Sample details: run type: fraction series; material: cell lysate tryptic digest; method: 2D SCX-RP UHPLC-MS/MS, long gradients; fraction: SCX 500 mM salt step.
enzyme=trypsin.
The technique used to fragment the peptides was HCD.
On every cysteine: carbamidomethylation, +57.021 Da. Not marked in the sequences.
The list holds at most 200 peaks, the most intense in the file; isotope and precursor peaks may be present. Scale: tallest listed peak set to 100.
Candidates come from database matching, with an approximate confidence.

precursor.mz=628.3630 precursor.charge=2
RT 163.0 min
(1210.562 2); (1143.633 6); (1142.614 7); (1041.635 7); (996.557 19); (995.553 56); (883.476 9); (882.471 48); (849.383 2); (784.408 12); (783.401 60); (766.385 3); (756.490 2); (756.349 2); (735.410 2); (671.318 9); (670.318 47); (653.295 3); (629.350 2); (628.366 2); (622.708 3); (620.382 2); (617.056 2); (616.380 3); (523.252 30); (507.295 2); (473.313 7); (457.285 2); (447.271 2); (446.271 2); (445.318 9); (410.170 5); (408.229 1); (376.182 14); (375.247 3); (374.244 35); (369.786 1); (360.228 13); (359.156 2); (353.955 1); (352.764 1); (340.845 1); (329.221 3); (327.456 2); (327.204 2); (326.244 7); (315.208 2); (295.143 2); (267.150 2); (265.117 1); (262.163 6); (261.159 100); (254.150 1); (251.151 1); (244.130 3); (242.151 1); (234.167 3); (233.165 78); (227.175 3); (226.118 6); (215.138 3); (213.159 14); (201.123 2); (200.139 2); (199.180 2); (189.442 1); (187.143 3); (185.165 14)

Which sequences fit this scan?
LFLVLFFDNK 0.99

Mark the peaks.
376.18 → y3
523.25 → y4
670.32 → y5
783.40 → y6
882.47 → y7
1142.61 → y9
261.16 → b2
374.24 → b3
473.31 → b4
995.55 → b8
244.13 → y2-NH3
359.16 → y3-NH3
653.30 → y5-NH3
766.39 → y6-NH3
233.17 → a2
445.32 → a4
185.17 → internal LV-CO
213.16 → internal LV
267.15 → internal FF-CO
295.14 → internal FF
326.24 → internal LVL
360.23 → internal FLV
408.23 → internal LFF
410.17 → internal FFD
507.30 → internal VLFF
234.17 → a2 iso1
262.16 → b2 iso1
375.25 → b3 iso1
671.32 → y5 iso1
784.41 → y6 iso1
883.48 → y7 iso1
996.56 → b8 iso1